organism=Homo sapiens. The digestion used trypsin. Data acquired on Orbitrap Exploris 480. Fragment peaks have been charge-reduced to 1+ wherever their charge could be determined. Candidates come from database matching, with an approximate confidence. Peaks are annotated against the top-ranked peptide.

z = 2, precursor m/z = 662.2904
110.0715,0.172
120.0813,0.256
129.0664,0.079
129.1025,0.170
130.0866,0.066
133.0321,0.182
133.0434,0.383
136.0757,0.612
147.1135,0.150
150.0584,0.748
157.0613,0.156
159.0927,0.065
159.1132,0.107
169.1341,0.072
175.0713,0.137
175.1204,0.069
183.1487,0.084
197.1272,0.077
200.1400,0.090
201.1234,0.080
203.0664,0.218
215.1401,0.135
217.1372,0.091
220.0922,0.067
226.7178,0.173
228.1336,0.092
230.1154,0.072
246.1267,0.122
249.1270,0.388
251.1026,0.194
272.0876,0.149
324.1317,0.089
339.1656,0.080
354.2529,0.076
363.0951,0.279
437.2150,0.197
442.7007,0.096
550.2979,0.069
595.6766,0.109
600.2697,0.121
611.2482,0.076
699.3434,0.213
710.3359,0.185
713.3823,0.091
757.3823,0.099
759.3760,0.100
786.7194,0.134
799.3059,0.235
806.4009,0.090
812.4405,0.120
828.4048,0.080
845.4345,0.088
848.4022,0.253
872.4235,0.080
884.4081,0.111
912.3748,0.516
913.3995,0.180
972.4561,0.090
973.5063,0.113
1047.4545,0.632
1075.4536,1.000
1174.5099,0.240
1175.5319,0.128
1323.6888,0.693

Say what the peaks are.
b9 (1075.4536) | y1 (150.0584) | a9 (1047.4545) | imm. Y (136.0757) | y2 (249.1270) | imm. C(cam) (133.0434) | b3 (363.0951) | y7 (848.4022) | b10 (1174.5099) | b7 (799.3059) | b2 (203.0664) | int LGEH (437.2150) | imm. H (110.0715) | a2 (175.0713) | int GEH (324.1317)

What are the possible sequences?
SDC[+57.0215]LGEHLYVM [firm, 99%]

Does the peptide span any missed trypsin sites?
Missed sites: 0.

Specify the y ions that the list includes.
y1, y2 and y7.